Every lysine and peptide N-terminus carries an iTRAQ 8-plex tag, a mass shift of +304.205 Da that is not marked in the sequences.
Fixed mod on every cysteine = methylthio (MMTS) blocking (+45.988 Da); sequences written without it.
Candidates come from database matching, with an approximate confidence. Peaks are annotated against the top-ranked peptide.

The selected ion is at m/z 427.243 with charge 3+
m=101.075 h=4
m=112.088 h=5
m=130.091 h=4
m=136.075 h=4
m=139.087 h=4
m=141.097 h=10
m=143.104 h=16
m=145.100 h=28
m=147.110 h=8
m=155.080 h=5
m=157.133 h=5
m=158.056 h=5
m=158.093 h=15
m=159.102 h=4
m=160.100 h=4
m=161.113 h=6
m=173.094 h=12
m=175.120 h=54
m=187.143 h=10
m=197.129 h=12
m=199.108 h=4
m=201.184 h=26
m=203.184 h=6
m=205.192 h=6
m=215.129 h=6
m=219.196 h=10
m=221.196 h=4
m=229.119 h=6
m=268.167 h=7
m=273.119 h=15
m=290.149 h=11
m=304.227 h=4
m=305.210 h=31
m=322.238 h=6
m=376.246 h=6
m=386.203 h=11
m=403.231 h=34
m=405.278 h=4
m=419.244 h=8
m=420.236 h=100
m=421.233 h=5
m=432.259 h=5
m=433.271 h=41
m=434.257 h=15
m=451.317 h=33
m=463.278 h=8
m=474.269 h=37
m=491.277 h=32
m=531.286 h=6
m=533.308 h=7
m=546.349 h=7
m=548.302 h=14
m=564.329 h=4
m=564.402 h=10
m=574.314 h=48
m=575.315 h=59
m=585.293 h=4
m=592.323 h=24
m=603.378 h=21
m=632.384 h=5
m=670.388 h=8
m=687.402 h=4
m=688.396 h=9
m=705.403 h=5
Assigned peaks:
ion	m/z
Imm-R-NH3	112.088
int AT-H2O	155.080
y1-NH3	158.093
int AT	173.094
y1	175.120
int LD	229.119
y2-NH3	273.119
y2	290.149
y3-NH3	386.203
y3	403.231
b1	420.236
precursor-H2O^3	421.233
a2	463.278
y4	474.269
b2	491.277
a3	564.329
b3-H2O	574.314
y5	575.315
b3	592.323
y6-H2O	670.388
b4-H2O	687.402
y6	688.396
b4	705.403
Sequence: DATLTALDR (0.99)
Formula: C47[13C]7H94N15[15N]O19
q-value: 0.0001
Organism: Homo sapiens
Precursor neutral mass: 1278.707 Da
Order not fixed by the main ion series: none

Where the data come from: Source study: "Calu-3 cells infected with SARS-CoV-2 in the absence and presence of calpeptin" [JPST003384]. Sample organism: Homo sapiens. Recorded for this sample: strain: Calu-3; material: cells. For digestion, trypsin was used. Acquisition was done on TripleTOF 5600.